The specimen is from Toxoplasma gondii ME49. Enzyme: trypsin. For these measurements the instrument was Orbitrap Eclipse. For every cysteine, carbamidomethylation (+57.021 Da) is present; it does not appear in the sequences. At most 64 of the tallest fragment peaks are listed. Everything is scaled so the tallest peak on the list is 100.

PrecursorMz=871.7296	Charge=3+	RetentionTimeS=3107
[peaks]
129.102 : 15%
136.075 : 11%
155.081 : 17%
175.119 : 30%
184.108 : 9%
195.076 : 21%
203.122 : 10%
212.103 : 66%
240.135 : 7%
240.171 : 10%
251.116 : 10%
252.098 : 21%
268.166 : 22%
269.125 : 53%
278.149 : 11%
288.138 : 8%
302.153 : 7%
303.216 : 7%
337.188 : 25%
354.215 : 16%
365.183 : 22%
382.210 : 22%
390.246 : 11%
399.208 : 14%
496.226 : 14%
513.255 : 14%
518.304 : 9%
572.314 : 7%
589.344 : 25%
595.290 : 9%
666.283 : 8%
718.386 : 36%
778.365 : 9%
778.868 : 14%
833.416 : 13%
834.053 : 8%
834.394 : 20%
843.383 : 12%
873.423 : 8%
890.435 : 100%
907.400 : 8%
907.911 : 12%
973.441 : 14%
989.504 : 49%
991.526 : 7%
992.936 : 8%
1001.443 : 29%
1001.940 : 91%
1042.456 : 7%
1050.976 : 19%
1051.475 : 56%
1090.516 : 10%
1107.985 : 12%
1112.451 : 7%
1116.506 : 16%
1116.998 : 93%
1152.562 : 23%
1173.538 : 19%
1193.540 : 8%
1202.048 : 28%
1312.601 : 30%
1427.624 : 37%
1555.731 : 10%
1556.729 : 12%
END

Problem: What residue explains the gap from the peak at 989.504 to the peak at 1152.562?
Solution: Taking the difference yields 163.058, in agreement with tyrosine (Y), residue mass 163.063.

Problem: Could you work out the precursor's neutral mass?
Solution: From (m/z − 1.00728) × 3 we get 2612.167 Da.

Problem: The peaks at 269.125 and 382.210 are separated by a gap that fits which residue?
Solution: The gap amounts to 113.085; the matching residue is leucine or isoleucine (L/I) at residue mass 113.084.

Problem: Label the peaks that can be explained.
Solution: Y immonium 136.075, int PG 155.081, y1 175.119, a2 184.108, b2-NH3 195.076, b2 212.103, b3-H2O 251.116, b3-NH3 252.098, int PGI 268.166, b3 269.125, int MVG 288.138, int GIM 302.153, y2 303.216, a4 354.215, b4-NH3 365.183, b4 382.210, y3 390.246, int PGIM 399.208, b5-NH3 496.226, b5 513.255, y4 518.304, y5-NH3 572.314, y5 589.344, b6-NH3 595.290, y6 718.386, y13²⁺ 778.365, y13²⁺+i 778.868, y7 833.416, y8-NH3 873.423, y8 890.435, y15²⁺ 907.400, y9 989.504, y17-NH3²⁺ 992.936, y17²⁺ 1001.443, y18-NH3²⁺ 1042.456, y18²⁺ 1050.976, y19-NH3²⁺ 1107.985, y19²⁺ 1116.506, y10 1152.562, y11 1312.601, y12 1427.624, y13 1555.731, y13+i 1556.729

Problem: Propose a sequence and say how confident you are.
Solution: NPGIMVGMEEKDCYVGDEAQSKR
Estimated probability: 99%

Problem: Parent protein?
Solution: Actin (ACT1, P53476), residues 41 to 63.

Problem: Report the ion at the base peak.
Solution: The peak at m/z 890.435 is assigned to y8, which represents the last 8 residues (GDEAQSKR), charge 1+.

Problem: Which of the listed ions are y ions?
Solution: y1, y2, y3, y4, y5, y6, y7, y8, y9, y10, y11, y12, y13, y15, y17, y18 and y19.

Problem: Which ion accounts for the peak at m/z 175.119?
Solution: The ion y1 accounts for m/z 175.119: the last residue (R), charge 1+.